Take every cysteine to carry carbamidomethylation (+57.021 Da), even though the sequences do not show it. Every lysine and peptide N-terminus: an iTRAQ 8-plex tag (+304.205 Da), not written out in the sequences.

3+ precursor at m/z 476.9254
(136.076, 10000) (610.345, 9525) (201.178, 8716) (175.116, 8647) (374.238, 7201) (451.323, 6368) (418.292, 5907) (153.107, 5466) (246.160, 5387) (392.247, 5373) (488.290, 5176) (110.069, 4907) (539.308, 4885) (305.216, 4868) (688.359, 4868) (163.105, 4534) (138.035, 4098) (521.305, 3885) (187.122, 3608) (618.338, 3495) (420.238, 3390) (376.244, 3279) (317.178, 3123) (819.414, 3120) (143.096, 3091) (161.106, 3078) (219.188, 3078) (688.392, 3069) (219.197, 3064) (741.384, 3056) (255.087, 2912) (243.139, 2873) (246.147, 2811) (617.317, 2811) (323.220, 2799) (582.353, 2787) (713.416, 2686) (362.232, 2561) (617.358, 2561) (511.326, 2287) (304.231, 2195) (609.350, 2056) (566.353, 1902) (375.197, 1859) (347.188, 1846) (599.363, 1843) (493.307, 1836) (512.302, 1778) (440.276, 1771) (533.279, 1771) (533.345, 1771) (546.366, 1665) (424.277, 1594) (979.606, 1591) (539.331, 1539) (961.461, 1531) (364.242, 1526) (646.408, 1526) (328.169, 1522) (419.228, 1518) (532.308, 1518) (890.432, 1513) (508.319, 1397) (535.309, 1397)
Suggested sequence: SFAMAELEAR
Probability correct: 99%
PTMs: only the fixed ones; Formula: C55[13C]7H101N16[15N]O19S; Calculated mass: 1427.7386 Da; Intensity explained: 31%
Assignments:
175.116  y1
246.160  y2
364.242  a1
375.197  y3
392.247  b1
488.290  y4
511.326  a2
521.305  b2-H2O
539.308  b2
582.353  a3
610.345  b3
617.317  y5
688.359  y6
741.384  b4
819.414  y7
890.432  y8

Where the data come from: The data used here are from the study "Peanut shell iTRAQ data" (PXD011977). Species: Arachis hypogaea. Sample conditions: run type: fraction series; material: shell; extract: high-pH reversed-phase peptide fraction; itraq channels: mixed treatment conditions. Protein digestion was performed with trypsin. The data come from TripleTOF 5600.